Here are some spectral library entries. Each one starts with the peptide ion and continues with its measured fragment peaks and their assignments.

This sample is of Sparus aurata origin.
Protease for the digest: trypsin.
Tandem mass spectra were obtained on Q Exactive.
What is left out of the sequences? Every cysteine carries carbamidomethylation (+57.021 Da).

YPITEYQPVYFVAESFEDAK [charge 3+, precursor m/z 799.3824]
165.489	0.10
169.133	0.43
183.378	0.09
218.150	0.24 "y2+"
219.150	0.13
319.969	0.09
333.176	0.22 "y3+"
391.507	0.11
441.233	0.15 "int(PITE)"
479.176	0.11 "int(SFED)"
604.302	0.12 "b5+"
609.288	0.19 "y5+"
696.320	0.28 "y6+"
732.356	0.18 "int(PITEYQ)"
767.363	0.18 "b6+"
784.388	0.20
786.203	0.14
825.360	0.17 "y7+"
877.400	0.12
895.418	1.00 "b7+"
896.402	0.74 "y8+"
995.466	0.16 "y9+"
1000.713	0.12
1091.541	0.29 "b9+"
1143.535	0.14
1256.601	0.11
1305.599	0.18 "y11+"
1789.713	0.14
Certainty: firm